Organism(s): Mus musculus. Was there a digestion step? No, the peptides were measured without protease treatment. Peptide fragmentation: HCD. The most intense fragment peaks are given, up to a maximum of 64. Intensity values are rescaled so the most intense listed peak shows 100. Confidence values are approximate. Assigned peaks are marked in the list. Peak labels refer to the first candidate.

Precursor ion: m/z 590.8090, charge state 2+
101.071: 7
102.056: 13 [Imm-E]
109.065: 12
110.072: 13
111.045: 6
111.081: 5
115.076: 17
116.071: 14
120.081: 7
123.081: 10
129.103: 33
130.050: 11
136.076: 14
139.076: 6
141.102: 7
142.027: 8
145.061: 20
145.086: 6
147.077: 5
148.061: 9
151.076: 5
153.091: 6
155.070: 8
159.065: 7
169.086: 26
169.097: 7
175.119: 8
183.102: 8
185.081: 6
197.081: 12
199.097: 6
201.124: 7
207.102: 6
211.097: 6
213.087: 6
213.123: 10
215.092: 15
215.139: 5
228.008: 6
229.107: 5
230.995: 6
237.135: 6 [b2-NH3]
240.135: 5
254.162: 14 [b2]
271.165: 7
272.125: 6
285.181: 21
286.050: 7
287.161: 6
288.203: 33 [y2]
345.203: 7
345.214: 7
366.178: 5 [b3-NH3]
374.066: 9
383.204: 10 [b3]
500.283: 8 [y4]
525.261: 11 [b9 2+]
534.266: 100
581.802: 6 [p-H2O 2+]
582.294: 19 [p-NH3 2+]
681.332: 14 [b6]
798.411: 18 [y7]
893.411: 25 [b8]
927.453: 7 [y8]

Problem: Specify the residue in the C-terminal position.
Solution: Leucine or isoleucine [L/I].

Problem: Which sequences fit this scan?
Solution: PREPSNPDRL
Est. probability: 99%

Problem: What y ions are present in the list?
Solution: y2, y4, y7 and y8.

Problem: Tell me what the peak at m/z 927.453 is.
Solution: Identity of m/z 927.453: y8 - the last 8 residues (EPSNPDRL), charge 1+.

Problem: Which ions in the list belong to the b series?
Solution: b2, b3, b6, b8 and b9.

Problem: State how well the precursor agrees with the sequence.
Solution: A theoretical m/z of 590.8071 puts the error at +3.2 ppm.